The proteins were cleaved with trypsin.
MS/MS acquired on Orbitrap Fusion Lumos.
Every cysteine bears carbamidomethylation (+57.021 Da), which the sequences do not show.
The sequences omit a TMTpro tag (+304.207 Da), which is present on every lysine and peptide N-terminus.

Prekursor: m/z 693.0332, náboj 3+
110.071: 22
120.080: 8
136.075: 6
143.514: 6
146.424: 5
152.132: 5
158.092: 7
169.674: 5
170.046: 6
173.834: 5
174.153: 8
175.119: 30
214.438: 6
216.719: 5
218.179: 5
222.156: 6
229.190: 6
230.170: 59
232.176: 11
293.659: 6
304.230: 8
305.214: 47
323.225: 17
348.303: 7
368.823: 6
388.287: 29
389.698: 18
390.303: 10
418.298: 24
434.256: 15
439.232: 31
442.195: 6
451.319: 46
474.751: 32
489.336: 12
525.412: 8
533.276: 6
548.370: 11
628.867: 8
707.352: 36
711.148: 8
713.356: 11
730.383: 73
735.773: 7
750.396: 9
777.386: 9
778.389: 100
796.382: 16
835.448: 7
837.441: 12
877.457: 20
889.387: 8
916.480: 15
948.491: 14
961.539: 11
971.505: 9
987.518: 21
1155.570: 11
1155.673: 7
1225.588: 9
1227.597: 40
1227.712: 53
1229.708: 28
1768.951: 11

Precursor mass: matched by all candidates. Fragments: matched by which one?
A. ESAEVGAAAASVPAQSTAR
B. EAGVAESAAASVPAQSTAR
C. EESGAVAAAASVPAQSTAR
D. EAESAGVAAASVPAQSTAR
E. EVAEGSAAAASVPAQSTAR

The answer is EESGAVAAAASVPAQSTAR, option C. Matched b and y ions by option: 7 for A, 6 for B, 9 for C, 6 for D and 7 for E.

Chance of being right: 99%
Fragment assignments: 778.389 = b5, 730.383 = y7, 305.214 = cleaved tag, 707.352 = b4, 175.119 = y1, 987.518 = y10, 877.457 = b6, 916.480 = y9, 434.256 = b1, 948.491 = b7, 713.356 = y7-NH3, 750.396 = a5, 158.092 = y1-NH3